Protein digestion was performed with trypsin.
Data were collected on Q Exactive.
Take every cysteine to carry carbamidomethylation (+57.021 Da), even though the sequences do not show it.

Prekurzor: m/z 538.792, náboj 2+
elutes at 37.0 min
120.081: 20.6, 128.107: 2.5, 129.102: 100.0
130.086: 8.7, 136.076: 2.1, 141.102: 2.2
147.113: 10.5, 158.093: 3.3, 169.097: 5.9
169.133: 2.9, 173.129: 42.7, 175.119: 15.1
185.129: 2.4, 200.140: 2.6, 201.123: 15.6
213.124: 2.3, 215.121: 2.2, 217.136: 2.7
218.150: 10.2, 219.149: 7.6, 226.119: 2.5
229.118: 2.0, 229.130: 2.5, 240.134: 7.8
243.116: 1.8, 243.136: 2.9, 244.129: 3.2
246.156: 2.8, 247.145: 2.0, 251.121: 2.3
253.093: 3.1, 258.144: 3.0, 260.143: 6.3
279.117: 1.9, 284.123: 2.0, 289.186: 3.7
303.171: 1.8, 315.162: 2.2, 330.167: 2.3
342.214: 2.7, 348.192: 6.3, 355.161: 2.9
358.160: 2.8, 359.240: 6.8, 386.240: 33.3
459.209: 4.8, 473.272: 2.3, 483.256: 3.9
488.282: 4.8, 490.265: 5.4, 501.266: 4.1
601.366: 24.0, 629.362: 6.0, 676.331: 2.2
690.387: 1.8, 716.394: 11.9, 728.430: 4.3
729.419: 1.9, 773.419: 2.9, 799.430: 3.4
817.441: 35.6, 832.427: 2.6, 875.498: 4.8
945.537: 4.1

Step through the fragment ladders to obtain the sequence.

The precursor ion (m/z 538.792, charge 2+) has a neutral mass of 1075.569 Da.

y series, reading in from the C-terminus, initial value water plus a proton (19.018):
y1 175.119: +156.101 = R
y2 246.156: +71.037 = A
y3 359.240: +113.084 = L/I
y4 488.282: +129.042 = E
y5 601.366: +113.084 = L/I
y6 716.394: +115.028 = D
y7 817.441: +101.047 = T
y8 945.537: +128.096 = K
The gap from the last y ion to the whole peptide (MH+) is 131.04, which corresponds to M

The peptide comes out as MKTDIEIAR, calculated mass 1075.570 Da. The masses do not tell L from I, so that choice is not read from the ladders.

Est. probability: 0.99
Peaks accounted for: 158.093 -> y1-NH3; 175.119 -> y1; 229.130 -> y2-NH3; 243.116 -> b2-NH3; 246.156 -> y2; 260.143 -> b2; 330.167 -> int TDI; 342.214 -> y3-NH3; 358.160 -> int DIE; 359.240 -> y3; 459.209 -> int TDIE; 473.272 -> y8 2+; 488.282 -> y4; 601.366 -> y5; 716.394 -> y6; 799.430 -> y7-H2O; 817.441 -> y7; 945.537 -> y8